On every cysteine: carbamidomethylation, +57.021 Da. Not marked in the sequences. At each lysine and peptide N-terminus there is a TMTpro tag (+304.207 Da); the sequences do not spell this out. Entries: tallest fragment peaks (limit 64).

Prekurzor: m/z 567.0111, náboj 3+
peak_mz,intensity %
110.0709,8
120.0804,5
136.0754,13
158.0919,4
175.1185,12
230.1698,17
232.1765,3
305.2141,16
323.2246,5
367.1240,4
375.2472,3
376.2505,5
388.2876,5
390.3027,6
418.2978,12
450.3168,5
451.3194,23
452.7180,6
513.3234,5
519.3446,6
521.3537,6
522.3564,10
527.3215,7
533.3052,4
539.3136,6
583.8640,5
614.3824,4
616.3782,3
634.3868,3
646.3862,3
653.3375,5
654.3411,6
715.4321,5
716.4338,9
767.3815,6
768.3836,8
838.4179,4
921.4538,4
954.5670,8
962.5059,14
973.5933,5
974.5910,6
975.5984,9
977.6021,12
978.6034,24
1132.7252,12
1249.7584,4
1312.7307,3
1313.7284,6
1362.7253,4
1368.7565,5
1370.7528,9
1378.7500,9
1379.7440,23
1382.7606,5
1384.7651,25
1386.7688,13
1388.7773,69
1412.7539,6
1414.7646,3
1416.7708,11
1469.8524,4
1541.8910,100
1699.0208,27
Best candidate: KGCVITISGR
Chance of being right: 0.90
Modifications: only the fixed ones | Molecular formula: C61[13C]14H133N17[15N]4O20S | Calculated monoisotopic mass: 1698.0108 Da | Error: +0.4 ppm | Matched intensity: 16% | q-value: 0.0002 | Source protein: Cytosolic acyl coenzyme A thioester hydrolase (Acot7, Q91V12) | Organism: Mus musculus | Order taken from the database: G2-C3, I7-G9
Fragment matches: y1-NH3 = 158.0919 | y1 = 175.1185 | cleaved tag = 305.2141 | b4^2 = 527.3215 | y5 = 533.3052 | b5^2 = 583.8640 | b6^2 = 634.3868 | y6 = 646.3862 | b3 = 954.5670 | y9 = 962.5059 | b6-H2O = 1249.7584 | parent = 1699.0208

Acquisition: The sample was taken from Mus musculus. Experimental condition: material: chondrocytes; extract: total protein (unenriched); fraction: 05. The proteins had been digested by trypsin. Instrument of acquisition: Orbitrap Fusion Lumos.